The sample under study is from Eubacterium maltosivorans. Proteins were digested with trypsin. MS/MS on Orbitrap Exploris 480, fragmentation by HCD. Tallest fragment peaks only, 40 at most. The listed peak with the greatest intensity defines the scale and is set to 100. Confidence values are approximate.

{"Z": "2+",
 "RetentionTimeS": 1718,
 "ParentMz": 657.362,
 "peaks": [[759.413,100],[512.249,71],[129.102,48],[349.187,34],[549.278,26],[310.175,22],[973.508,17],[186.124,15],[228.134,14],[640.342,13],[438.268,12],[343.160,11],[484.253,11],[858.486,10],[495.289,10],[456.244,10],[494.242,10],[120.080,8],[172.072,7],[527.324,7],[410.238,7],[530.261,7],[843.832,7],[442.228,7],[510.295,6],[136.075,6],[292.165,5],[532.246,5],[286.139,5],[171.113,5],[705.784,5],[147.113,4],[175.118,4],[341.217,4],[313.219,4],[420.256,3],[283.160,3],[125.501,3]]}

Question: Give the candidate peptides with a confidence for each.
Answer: LGGLDVPIPYNR
Chance of being right: 99%
Next best: none

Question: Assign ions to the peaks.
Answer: imm(Y) (136.075), b2 (171.113), y1 (175.118), b3 (228.134), GLD internal (286.139), b4 (341.217), GGLD internal (343.160), b5 (456.244), y4-NH3 (532.246), y4 (549.278), y6 (759.413), y7 (858.486), y8 (973.508)

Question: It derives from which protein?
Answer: Alpha-ketoacid dehydrogenase subunit beta (CPZ25_008595, A0A4P9C9H9), residues 295 to 306.

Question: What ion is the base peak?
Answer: The annotation at m/z 759.413 is y6, which stands for the last 6 residues (PIPYNR), charge 1+.

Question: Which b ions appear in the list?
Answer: b2, b3, b4 and b5.

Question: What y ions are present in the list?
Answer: y1, y4, y6, y7 and y8.